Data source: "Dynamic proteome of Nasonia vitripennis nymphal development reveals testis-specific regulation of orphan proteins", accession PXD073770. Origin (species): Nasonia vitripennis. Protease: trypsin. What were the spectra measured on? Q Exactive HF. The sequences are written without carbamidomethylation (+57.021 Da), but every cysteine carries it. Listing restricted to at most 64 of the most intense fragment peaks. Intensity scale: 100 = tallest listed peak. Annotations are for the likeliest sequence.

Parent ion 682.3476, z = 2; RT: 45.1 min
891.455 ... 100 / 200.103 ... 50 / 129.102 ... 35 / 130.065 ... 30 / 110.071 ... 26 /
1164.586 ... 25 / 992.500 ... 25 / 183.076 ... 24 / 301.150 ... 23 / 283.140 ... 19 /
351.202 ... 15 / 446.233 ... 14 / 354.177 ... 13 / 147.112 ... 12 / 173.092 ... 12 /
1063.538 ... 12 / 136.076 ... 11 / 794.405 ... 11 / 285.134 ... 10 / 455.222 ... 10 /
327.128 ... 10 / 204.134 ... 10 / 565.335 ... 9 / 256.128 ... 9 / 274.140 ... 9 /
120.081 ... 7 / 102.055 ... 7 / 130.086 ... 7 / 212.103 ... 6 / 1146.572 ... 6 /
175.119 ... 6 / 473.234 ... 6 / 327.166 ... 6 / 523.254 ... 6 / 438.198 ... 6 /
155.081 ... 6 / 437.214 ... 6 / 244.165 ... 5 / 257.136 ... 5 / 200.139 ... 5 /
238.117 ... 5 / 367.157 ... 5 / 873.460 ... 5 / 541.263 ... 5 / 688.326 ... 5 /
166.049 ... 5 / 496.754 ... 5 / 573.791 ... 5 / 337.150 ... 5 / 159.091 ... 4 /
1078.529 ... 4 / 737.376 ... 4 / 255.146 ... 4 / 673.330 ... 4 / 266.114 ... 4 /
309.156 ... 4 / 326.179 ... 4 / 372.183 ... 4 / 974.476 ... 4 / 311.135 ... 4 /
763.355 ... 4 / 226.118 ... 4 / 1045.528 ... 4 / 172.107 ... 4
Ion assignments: y1 = 147.112, y2 = 204.134, y3 = 351.202, y5 = 565.335, y7 = 737.376, y8 = 794.405, y9 = 891.455, y9(2+) = 446.233, y10 = 992.500, y10(2+) = 496.754, y11 = 1063.538, y12 = 1164.586, b2 = 200.103, b3 = 301.150, b4 = 372.183, b5 = 473.234, y1-H2O = 129.102, y1-NH3 = 130.086, y11-H2O = 1045.528, y12-H2O = 1146.572, y12-H2O(2+) = 573.791, b2-NH3 = 183.076, b3-H2O = 283.140, b4-H2O = 354.177, b5-H2O = 455.222, a2 = 172.107, int PG = 155.081, int TA = 173.092, int PGG = 212.103, int TPG-H2O = 238.117, int TPG = 256.128, int TAT = 274.140, int PGGD = 327.128, int ATPG = 327.166, int PGGDTI = 541.263, imm F = 120.081
First choice: AQTATPGGDTIFGK
Probability correct: 99%
Mods: none | Theoretical neutral mass: 1362.6779 Da | Precursor mass error: +2.0 ppm | Bond coverage: 10 of 13 | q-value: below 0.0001 | Organism: Nasonia vitripennis | Measured neutral mass: 1362.681 Da